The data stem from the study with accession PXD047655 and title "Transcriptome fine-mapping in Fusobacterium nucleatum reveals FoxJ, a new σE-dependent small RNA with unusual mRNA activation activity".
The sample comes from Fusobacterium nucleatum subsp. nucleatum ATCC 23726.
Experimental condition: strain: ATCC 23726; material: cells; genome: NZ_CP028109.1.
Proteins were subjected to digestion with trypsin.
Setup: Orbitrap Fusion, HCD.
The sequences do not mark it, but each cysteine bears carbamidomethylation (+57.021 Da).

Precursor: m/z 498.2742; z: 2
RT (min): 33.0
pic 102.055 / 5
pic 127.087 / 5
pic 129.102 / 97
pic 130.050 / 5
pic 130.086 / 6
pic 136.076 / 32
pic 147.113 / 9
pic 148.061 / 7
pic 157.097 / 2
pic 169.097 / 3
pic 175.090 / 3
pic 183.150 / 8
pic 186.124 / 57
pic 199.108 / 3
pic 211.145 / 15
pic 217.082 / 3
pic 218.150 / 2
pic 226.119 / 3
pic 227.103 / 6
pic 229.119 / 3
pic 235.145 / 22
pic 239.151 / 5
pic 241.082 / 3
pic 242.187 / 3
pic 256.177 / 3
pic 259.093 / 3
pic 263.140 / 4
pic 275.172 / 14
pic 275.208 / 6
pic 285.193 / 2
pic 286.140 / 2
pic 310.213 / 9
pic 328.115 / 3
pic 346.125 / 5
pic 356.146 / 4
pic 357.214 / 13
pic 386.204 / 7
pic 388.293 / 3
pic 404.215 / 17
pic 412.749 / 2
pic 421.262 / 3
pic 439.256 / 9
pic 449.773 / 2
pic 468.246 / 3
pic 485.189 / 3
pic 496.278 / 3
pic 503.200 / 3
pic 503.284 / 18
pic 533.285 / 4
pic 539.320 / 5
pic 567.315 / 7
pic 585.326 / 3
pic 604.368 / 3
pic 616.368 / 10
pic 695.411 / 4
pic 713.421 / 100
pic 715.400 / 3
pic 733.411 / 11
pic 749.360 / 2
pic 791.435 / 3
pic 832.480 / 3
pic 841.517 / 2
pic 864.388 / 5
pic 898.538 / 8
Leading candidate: YVESELKK - firm
Chemical formula: C45H74N10O15; Calculated mass: 994.5335 Da; Precursor error: +0.3 ppm; Share of listed intensity explained: 33%; Bond coverage: 6 of 7; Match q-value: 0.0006; Organism: Fusobacterium nucleatum; Order not shown by the fragments: S4-E5
Matched peaks:
- 129.10: y1-H2O
- 136.08: Y immonium
- 235.15: a2
- 733.41: y6
- 147.11: y1
- 275.21: y2
- 130.09: y1-NH3
- 102.06: E immonium
- 263.14: b2
- 604.37: y5
- 832.48: y7
- 715.40: y6-H2O
- 388.29: y3
Likely also present: VRYNTDDKPEEE (3+), giving y1 148.06, b2 256.18, y4 503.20, b4 533.29, b6 749.36, b7 864.39